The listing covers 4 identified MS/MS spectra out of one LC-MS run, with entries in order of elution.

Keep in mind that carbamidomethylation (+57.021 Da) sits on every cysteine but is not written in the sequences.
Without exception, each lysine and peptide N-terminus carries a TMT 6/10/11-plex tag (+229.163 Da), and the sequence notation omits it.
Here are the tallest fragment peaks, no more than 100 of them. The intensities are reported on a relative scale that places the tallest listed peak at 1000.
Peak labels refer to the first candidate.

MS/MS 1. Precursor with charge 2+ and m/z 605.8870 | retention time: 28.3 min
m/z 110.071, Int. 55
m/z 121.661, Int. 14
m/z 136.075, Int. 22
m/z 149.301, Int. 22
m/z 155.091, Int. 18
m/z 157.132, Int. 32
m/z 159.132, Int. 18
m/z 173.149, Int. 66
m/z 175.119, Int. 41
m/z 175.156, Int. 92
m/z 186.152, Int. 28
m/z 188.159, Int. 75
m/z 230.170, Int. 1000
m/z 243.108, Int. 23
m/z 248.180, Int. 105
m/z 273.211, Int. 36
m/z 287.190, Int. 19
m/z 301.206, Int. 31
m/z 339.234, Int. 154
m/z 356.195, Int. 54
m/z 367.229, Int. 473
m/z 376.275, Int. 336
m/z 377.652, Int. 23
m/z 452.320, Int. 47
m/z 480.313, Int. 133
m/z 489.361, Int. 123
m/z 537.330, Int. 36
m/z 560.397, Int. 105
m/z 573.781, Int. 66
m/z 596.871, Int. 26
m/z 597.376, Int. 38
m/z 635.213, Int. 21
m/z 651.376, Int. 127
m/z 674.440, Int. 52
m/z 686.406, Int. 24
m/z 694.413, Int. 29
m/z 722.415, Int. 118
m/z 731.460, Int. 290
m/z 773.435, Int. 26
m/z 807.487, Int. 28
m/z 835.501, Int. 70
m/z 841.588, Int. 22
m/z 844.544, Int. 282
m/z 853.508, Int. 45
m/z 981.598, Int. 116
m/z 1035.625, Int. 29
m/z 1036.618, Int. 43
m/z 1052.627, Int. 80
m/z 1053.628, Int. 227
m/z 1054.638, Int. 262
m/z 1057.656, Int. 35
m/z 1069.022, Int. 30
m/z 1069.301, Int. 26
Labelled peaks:
376.275 → y1 +K
489.361 → y2 +I
560.397 → y3 +A
674.440 → y4 +N
731.460 → y5 +G
844.544 → y6 +L
367.229 → b1 +H
480.313 → b2 +L
537.330 → b3 +G
651.376 → b4 +N
722.415 → b5 +A
835.501 → b6 +I
339.234 → a1
452.320 → a2
597.376 → precursor-NH3^2
243.108 → internal GNA
356.195 → internal LGNA
110.071 → imm. H
230.170 → whole tag
Ranking:
#1 HLGNAIK [0.99]
Share of listed intensity explained: 66%

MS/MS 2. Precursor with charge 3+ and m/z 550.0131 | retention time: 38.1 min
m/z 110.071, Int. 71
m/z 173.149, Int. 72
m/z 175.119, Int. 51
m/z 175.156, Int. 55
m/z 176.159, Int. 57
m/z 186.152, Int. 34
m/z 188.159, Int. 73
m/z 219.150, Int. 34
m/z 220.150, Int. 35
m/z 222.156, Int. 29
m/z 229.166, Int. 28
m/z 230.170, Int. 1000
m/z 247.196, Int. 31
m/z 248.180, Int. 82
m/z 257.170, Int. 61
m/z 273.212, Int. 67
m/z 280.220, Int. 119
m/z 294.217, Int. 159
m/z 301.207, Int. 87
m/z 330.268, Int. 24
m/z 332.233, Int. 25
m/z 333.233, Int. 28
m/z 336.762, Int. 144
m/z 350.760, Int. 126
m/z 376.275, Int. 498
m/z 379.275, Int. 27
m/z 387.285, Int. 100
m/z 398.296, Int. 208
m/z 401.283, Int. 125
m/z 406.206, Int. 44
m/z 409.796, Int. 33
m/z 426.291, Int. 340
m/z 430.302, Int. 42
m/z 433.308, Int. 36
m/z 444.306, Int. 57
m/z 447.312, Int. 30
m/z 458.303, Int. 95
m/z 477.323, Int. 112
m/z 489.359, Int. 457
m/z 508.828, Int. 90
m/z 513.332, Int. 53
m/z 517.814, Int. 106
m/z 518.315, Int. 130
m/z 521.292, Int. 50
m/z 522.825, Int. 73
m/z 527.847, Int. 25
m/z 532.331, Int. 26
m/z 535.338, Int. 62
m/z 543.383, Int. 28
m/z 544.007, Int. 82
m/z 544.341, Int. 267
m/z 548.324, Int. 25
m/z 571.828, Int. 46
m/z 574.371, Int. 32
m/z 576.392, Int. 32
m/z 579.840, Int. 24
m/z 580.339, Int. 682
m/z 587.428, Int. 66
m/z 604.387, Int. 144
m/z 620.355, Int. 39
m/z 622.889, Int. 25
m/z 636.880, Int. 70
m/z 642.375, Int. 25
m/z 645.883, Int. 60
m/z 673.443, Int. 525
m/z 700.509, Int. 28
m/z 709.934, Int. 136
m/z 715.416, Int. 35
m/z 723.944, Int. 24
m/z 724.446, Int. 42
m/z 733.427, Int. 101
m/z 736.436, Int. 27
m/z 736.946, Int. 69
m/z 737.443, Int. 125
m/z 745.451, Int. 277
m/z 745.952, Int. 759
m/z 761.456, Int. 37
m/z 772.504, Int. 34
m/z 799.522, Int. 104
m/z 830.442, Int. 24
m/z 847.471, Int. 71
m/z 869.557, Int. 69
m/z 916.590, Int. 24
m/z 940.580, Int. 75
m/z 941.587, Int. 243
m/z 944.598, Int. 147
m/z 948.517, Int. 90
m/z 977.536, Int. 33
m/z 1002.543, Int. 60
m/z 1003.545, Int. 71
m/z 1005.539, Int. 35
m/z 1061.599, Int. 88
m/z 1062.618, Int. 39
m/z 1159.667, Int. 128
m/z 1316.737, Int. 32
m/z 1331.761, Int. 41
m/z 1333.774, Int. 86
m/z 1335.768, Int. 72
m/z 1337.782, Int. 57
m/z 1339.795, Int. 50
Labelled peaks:
376.275 → y1 +K
489.359 → y2 +I
604.387 → y3 +D
733.427 → y4 +E
847.471 → y5 +N
948.517 → y6 +T
1061.599 → y7 +L
587.428 → b1 +K
294.217 → b1^2
700.509 → b2 +L
350.760 → b2^2
401.283 → b3^2 +T
458.303 → b4^2 +N
522.825 → b5^2 +E
1159.667 → b6 +D
580.339 → b6^2
636.880 → b7^2 +I
715.416 → y4-H2O
830.442 → y5-NH3
571.828 → b6-NH3^2
544.007 → precursor-H2O^3
544.341 → precursor-NH3^3
230.170 → whole tag
Ranking:
#1 KLTNEDIK [0.99]
Share of listed intensity explained: 41%

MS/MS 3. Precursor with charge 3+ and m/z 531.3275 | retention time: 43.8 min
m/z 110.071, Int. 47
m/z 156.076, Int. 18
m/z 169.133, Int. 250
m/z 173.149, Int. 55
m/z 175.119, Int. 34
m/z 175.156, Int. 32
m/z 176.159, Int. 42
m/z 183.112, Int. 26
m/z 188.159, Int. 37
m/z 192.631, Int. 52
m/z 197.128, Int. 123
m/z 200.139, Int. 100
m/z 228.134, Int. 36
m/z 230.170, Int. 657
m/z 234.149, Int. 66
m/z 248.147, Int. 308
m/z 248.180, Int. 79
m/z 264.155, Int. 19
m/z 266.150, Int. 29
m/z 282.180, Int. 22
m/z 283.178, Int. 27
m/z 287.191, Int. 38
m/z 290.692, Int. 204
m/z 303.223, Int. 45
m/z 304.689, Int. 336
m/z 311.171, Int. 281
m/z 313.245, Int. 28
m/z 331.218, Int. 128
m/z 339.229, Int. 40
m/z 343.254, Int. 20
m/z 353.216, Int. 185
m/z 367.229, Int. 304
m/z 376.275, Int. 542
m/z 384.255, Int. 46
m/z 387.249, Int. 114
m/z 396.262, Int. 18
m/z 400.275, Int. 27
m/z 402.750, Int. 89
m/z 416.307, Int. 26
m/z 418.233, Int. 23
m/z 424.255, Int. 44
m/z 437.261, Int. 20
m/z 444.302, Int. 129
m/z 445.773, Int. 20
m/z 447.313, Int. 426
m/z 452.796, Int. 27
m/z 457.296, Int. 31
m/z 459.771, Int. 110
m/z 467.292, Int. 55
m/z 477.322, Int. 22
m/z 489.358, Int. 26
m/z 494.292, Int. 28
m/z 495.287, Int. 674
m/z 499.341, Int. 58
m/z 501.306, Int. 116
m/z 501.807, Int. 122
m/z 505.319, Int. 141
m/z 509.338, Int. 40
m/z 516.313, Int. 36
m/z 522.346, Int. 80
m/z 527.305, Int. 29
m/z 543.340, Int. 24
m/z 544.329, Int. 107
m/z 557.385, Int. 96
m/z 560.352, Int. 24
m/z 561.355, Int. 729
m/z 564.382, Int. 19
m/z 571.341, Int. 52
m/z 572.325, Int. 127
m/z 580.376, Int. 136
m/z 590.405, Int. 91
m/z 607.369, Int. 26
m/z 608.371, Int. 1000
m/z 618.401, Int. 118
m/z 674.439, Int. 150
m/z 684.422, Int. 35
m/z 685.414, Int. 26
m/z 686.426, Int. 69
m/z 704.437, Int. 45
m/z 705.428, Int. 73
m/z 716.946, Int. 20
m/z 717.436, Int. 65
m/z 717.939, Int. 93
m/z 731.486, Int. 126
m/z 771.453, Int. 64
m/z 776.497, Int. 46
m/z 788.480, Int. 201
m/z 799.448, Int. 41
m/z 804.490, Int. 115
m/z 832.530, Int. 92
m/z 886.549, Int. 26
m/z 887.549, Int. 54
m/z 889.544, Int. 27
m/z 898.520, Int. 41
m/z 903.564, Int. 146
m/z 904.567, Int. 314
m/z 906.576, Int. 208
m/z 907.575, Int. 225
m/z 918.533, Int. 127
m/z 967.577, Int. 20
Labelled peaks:
376.275 → y1 +K
447.313 → y2 +A
561.355 → y3 +N
674.439 → y4 +I
788.480 → y5 +N
887.549 → y6 +V
367.229 → b1 +H
495.287 → b2 +Q
248.147 → b2^2
608.371 → b3 +L
304.689 → b3^2
705.428 → b4 +P
353.216 → b4^2
804.490 → b5 +V
402.750 → b5^2
918.533 → b6 +N
459.771 → b6^2
516.313 → b7^2 +I
544.329 → y3-NH3
771.453 → y5-NH3
967.577 → y7-NH3
467.292 → a2
580.376 → a3
776.497 → a5
169.133 → internal PV-CO
197.128 → internal PV
200.139 → internal NI-CO
228.134 → internal NI
311.171 → internal PVN
424.255 → internal LPVN
110.071 → imm. H
230.170 → whole tag
Ranking:
#1 HQLPVNINAK [0.99]
Share of listed intensity explained: 63%

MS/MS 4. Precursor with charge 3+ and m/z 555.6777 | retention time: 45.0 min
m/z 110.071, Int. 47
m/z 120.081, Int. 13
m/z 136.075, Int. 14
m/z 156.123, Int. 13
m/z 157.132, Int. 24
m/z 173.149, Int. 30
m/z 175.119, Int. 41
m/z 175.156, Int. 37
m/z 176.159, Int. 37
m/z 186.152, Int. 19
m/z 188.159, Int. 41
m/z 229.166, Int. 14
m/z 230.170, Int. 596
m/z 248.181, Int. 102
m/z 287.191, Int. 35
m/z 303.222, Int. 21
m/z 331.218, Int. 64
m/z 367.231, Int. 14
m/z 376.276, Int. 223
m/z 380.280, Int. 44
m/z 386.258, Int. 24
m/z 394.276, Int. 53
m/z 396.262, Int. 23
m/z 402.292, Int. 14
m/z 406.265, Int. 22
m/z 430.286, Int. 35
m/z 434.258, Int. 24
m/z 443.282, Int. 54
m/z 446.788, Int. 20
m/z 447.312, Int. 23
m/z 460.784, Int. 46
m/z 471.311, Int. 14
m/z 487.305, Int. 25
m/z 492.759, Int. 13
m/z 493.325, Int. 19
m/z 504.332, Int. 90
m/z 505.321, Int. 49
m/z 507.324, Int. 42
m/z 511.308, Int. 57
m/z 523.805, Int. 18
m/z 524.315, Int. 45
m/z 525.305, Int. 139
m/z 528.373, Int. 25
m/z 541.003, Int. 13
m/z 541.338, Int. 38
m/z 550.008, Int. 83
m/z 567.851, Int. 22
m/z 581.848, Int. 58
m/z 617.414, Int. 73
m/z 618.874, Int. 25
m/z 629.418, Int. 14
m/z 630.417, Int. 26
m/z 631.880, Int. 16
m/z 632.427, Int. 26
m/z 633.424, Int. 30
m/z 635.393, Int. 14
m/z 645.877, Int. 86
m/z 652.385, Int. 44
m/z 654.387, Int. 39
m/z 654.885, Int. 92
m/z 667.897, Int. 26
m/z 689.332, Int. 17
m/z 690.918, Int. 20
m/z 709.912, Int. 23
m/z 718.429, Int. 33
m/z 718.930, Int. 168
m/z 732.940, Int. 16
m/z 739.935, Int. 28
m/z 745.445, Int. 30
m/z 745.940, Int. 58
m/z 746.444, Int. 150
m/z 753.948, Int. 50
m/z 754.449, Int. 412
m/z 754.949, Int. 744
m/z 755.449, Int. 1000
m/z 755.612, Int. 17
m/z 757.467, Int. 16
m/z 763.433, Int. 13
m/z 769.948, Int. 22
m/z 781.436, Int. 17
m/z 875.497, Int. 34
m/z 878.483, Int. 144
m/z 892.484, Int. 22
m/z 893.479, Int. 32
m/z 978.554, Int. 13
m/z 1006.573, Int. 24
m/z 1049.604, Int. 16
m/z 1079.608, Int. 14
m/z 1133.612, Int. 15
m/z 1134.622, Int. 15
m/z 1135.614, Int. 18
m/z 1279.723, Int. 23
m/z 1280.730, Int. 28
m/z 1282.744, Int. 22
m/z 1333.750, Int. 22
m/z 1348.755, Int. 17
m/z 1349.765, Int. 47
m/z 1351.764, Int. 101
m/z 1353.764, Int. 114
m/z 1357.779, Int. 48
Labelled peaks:
376.276 → y1 +K
505.321 → y2 +E
652.385 → y3 +F
781.436 → y4 +E
878.483 → y5 +P
331.218 → b1 +T
430.286 → b2 +V
394.276 → b3^2 +K
507.324 → b5^2 +PE
487.305 → y2-H2O
303.222 → a1
402.292 → a2
550.008 → precursor-NH3^3
120.081 → imm. F
230.170 → whole tag
Ranking:
#1 TVKPEFEK [0.90]
Share of listed intensity explained: 21%

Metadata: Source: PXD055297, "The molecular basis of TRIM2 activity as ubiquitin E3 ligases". Organisms in this study: Homo sapiens and Mus musculus. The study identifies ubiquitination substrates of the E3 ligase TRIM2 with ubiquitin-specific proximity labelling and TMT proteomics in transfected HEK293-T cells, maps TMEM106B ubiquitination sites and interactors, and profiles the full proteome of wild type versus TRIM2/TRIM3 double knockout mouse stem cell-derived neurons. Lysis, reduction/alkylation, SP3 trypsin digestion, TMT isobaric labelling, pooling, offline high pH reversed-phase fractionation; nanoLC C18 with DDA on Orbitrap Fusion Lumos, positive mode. Conditions of this sample: method: TMT isobaric labelling, high pH reversed-phase fractionation, nanoLC-MS/MS DDA; fraction: fraction 3. Digestion of the proteins employed trypsin. The fragmentation method was HCD.